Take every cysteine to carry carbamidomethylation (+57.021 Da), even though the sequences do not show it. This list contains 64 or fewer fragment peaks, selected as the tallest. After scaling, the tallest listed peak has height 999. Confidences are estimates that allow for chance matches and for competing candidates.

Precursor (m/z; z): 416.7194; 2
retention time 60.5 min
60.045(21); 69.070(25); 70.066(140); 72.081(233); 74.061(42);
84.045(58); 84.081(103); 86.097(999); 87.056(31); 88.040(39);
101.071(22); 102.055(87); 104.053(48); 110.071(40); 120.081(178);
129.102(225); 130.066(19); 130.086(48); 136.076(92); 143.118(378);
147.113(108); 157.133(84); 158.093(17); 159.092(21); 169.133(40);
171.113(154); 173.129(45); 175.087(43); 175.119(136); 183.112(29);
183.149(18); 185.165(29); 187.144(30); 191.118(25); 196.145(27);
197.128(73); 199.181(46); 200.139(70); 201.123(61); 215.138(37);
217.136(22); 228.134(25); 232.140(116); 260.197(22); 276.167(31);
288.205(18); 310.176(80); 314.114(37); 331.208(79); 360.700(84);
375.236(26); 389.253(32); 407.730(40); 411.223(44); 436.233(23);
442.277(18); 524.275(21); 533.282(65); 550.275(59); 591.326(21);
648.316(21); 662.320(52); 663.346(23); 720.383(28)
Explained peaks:
175.12,y1
232.14,y2
331.21,y3
533.28,y4
662.32,y5
171.11,b2
158.09,y1-NH3
143.12,a2
72.08,imm V
84.05,imm E-H2O
86.10,imm L/I
102.06,imm E
159.09,imm W
Best match: GLEW[+15.9949]VGR
Confidence: fairly high, 90%
Modified residues: oxidation on W4; Elemental formula: C37H57N11O11; Theoretical neutral mass: 831.4239 Da; Precursor mass error: +0.4 ppm; Share of listed intensity explained: 49%; Bonds covered: 5 of 6

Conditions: Proteins were digested with trypsin.